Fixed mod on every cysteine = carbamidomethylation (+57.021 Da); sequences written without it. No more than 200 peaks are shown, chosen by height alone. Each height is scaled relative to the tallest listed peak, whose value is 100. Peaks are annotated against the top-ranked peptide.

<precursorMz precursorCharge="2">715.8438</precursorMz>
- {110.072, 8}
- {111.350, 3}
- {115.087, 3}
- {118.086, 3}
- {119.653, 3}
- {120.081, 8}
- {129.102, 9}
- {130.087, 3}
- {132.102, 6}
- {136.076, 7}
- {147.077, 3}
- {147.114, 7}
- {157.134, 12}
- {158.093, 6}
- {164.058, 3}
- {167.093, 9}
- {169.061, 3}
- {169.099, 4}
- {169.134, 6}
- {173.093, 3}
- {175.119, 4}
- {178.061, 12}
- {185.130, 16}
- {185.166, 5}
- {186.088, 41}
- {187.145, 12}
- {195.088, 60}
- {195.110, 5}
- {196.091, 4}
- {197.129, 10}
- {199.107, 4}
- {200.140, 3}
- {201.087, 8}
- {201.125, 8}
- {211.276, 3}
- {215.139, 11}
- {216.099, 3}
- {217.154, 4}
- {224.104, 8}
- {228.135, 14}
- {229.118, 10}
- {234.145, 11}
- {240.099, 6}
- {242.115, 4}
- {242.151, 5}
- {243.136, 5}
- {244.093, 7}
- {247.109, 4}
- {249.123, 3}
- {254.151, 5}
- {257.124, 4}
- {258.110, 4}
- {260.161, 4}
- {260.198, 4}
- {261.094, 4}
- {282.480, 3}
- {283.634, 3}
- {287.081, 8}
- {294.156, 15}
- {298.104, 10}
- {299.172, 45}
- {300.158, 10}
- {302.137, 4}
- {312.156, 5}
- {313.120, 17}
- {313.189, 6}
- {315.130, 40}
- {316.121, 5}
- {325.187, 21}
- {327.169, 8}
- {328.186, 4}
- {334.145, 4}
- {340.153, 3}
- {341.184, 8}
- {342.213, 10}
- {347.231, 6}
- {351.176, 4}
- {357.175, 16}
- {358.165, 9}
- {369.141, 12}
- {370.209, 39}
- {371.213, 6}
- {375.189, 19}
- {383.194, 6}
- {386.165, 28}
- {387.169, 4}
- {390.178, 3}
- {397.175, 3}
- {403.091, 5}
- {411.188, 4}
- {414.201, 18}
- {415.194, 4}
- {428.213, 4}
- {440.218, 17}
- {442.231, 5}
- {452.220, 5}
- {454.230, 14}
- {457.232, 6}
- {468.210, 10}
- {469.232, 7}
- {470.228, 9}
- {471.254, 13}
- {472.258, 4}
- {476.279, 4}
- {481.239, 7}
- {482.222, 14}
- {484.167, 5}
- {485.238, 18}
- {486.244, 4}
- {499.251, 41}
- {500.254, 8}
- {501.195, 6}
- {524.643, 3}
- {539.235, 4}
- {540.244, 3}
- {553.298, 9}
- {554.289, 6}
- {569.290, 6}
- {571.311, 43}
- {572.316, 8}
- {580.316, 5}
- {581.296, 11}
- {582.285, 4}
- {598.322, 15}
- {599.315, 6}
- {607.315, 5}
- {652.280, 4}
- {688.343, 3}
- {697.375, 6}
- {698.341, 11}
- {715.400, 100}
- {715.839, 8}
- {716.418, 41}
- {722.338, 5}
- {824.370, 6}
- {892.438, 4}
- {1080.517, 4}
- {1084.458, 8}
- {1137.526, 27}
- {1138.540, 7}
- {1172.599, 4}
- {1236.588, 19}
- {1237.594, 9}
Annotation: 195.088 -> b2 | 1137.526 -> y11 | 1236.588 -> y12 | 294.156 -> b3 | 234.145 -> y2 | 167.093 -> a2 | 1237.594 -> y12 iso1 | 129.102 -> y1-H2O | 715.839 -> prec²⁺ | 110.072 -> immonium H | 1084.458 -> b11 | 147.114 -> y1 | 824.370 -> b9 | 347.231 -> y3 | 607.315 -> y5 | 722.338 -> y6 | 351.176 -> b4 | 1080.517 -> y10 | 196.091 -> b2 iso1 | 539.235 -> b6 | 892.438 -> y8 | 476.279 -> y4 | 130.087 -> y1-NH3
Matches:
1) GHVGGMGIDMEISK	0.99
Modified residues: none; Elemental formula: C59H99N17O20S2; Calculated monoisotopic mass: 1429.6694 Da; Share of listed intensity explained: 17%; Bond coverage: 10 of 13; Species: Danio rerio; Precursor neutral mass: 1429.673 Da; Termini: one end was not made by the enzyme; Residues the ladder does not order: G1-H2, G5-M6, G7-I8

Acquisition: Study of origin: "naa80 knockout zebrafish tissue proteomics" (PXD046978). The sample was prepared from Danio rerio. The sample: material: gut; genotype: wild type. The protease used was trypsin. Measured on Orbitrap Exploris 480 (HCD).